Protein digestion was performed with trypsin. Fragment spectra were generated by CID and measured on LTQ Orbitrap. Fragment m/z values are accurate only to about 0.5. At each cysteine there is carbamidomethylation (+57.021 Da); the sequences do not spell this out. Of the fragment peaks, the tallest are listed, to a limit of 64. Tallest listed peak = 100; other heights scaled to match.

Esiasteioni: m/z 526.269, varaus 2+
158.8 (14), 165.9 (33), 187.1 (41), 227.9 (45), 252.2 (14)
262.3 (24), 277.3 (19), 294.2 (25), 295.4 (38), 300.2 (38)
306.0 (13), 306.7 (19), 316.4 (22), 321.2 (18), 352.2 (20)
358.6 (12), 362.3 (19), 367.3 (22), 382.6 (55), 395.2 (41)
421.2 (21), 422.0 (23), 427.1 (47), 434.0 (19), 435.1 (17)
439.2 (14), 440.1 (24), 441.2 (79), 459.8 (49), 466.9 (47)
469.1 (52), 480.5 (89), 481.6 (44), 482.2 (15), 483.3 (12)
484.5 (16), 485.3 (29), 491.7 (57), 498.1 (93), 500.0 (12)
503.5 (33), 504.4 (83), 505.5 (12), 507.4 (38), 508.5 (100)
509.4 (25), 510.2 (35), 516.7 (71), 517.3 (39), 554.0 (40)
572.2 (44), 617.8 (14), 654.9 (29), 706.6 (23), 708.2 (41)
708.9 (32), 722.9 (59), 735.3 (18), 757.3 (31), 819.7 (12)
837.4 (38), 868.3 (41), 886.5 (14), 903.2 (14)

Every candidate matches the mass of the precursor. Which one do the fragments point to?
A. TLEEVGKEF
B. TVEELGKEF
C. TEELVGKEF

Answer: A
b and y ions matched: 8 for A, 6 for B and 6 for C.

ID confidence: 0.95
Assigned peaks: {"187.1": "a2+", "295.4": "y2+", "316.4": "a3+", "480.5": "y4+", "517.3": "precursor-H2O++", "572.2": "b5+", "708.2": "y6+", "757.3": "b7+", "837.4": "y7+", "886.5": "b8+"}